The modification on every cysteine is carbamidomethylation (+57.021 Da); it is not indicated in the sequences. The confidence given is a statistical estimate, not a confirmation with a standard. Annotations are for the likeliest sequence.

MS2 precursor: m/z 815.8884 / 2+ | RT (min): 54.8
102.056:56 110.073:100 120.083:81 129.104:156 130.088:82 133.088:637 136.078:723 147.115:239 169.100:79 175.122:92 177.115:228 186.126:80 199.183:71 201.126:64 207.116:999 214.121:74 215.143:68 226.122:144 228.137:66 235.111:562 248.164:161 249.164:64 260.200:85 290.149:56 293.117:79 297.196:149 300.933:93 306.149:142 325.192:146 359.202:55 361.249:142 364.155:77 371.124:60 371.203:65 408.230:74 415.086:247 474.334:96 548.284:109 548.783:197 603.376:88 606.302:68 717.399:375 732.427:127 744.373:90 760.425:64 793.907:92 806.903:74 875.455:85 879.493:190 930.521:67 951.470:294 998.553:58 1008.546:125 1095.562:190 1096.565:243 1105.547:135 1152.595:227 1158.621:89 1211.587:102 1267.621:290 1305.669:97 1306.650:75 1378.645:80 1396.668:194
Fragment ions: 207.116 [a2], 136.078 [imm(Y)], 235.111 [b2], 1267.621 [y11], 1096.565 [y9 M+1], 147.115 [y1], 1152.595 [y10], 1396.668 [y12], 879.493 [y7], 1095.562 [y9], 248.164 [y2], 129.104 [y1-H2O], 361.249 [y3], 732.427 [y6], 1008.546 [y8], 548.284 [y9 2+], 474.334 [y4], 603.376 [y5], 130.088 [y1-NH3], 120.083 [imm(F)], 1378.645 [y12-H2O], 293.117 [internal-YE], 364.155 [b3], 215.143 [internal-LT], 102.056 [imm(E)]
First choice: AYEDGSEFEELLTK (confidence 0.99)
Mods: none | Chemical formula: C72H107N15O28 | Calculated mass: 1629.7410 Da | Error: +13.0 ppm | Backbone bonds with an ion: 12 of 13 | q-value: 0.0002 | Precursor neutral mass: 1629.762 Da

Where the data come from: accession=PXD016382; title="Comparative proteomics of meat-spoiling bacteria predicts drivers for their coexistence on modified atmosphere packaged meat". Proteins were cut into peptides with trypsin. For these measurements the instrument was Q Exactive HF-X and fragmentation was done by HCD.